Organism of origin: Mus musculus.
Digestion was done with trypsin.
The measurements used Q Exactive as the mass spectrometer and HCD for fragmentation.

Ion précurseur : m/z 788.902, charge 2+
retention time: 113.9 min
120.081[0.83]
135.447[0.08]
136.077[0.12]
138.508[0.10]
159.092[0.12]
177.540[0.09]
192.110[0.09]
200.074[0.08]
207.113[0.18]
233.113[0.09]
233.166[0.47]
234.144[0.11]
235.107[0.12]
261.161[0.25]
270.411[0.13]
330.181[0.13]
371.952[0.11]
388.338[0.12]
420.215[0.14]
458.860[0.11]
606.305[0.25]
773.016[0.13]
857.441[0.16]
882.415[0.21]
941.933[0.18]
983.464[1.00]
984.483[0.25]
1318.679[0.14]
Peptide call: LFSFVTFESVGESK, 90%
Molecular formula: C74H109N15O23
Matched intensity: 64%
Bonds covered: 6 of 13
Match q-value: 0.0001
Protein match: Exportin-5 (Xpo5, Q924C1)
Protein positions: 577-590
Observed mass: 1575.789 Da
Residues whose order the peaks leave open: L1-F2, S3-V5, F7-E8, S9-V10, G11-E12, S13-K14
Marked peaks:
Imm-F	120.08
int(FS-CO)	207.11
a(2)	233.17
y(2)	234.14
int(FS)	235.11
b(2)	261.16
b(3)-H2O	330.18
y(4)	420.22
y(6)	606.31
y(8)	882.42
y(9)	983.46